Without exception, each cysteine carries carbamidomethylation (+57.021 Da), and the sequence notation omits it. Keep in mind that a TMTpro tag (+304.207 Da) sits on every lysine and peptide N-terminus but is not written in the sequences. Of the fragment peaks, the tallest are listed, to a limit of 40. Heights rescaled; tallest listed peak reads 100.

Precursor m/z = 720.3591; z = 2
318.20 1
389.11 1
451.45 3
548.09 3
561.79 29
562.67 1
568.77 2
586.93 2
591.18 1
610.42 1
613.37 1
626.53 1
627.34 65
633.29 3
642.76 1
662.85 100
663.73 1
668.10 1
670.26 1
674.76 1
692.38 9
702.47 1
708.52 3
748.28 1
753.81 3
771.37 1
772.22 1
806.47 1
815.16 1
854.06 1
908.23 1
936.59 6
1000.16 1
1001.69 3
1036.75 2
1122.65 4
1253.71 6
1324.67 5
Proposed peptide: QQMPFWMAP
Certainty: 99%
Modified residues: only the fixed ones
Molecular formula: C61[13C]7H99N13[15N]2O15S2
Mass error: -1.8 ppm
Backbone bonds with an ion: 5 of 8
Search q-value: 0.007
From protein: KH homology domain-containing protein 4 (KHDC4, Q7Z7F0)
Residues: 606-614
Order taken from the database: Q1-M3, P4-F5
Peak assignments: 318.20 is y3, 633.29 is y5-H2O, 692.38 is b3, 936.59 is b5, 1122.65 is b6, 1253.71 is b7, 1324.67 is b8

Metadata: The sample material stems from Homo sapiens. Conditions of this sample: strain: HEK293T; material: cell lysate, soluble fraction after heating; treatment: thermal gradient 42-62 °C (PISA); fraction: 2. The protease here was trypsin. Measured on Orbitrap Eclipse (CID). Fragments were measured at unit resolution, so match them within 0.5 m/z.